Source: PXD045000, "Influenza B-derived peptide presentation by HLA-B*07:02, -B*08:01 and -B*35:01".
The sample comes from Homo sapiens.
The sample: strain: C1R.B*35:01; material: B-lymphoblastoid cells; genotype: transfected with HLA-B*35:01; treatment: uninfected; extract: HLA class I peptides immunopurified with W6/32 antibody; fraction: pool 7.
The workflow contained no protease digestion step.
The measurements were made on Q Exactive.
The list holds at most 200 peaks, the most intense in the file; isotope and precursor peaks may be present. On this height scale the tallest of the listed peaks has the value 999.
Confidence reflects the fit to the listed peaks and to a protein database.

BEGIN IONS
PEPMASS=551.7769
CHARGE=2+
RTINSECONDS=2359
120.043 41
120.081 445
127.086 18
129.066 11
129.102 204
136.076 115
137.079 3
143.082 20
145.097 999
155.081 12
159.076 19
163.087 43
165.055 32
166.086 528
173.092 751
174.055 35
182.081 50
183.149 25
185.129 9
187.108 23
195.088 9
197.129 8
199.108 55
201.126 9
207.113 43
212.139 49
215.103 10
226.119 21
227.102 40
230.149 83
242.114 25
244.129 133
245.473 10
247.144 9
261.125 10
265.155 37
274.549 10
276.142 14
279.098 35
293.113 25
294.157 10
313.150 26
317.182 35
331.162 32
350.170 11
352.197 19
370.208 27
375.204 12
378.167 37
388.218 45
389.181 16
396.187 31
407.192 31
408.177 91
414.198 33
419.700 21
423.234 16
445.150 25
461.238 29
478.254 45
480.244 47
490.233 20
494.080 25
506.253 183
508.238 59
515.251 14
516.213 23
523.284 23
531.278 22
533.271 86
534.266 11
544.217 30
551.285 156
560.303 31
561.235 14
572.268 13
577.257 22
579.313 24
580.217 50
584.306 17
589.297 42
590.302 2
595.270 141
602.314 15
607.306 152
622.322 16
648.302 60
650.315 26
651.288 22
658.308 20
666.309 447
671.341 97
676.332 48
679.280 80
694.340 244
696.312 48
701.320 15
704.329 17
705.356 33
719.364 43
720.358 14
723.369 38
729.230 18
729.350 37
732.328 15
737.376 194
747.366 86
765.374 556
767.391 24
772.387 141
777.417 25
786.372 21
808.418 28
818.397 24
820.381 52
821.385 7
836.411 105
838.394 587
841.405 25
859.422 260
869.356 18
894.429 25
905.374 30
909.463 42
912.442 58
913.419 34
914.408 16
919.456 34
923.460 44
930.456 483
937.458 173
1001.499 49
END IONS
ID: TAASTKYDVF 99%
PTMs: none; Monoisotopic mass: 1101.5342 Da; Precursor mass error: +4.5 ppm; Share of listed intensity explained: 56%; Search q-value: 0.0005; Precursor neutral mass: 1101.539 Da; Stretches of unproven order: none
Explained peaks: {"166.09": "y1", "265.16": "y2", "671.34": "y5", "772.39": "y6", "859.42": "y7", "930.46": "y8", "1001.50": "y9", "173.09": "b2", "244.13": "b3", "331.16": "b4", "560.30": "b6", "723.37": "b7", "838.39": "b8", "419.70": "b8(2+)", "937.46": "b9", "247.14": "y2-H2O", "841.41": "y7-H2O", "912.44": "y8-H2O", "155.08": "b2-H2O", "226.12": "b3-H2O", "313.15": "b4-H2O", "414.20": "b5-H2O", "705.36": "b7-H2O", "820.38": "b8-H2O", "919.46": "b9-H2O", "145.10": "a2", "909.46": "a9", "143.08": "AA internal", "159.08": "AS internal", "187.11": "DV-CO internal", "212.14": "TK-H2O internal", "215.10": "DV internal", "230.15": "TK internal", "279.10": "YD internal", "317.18": "STK internal", "378.17": "YDV internal", "388.22": "ASTK internal", "407.19": "KYD internal", "480.24": "STKY internal", "508.24": "TKYD internal", "120.08": "imm. F", "136.08": "imm. Y", "137.08": "imm. Y+i", "821.39": "b8-H2O+i"}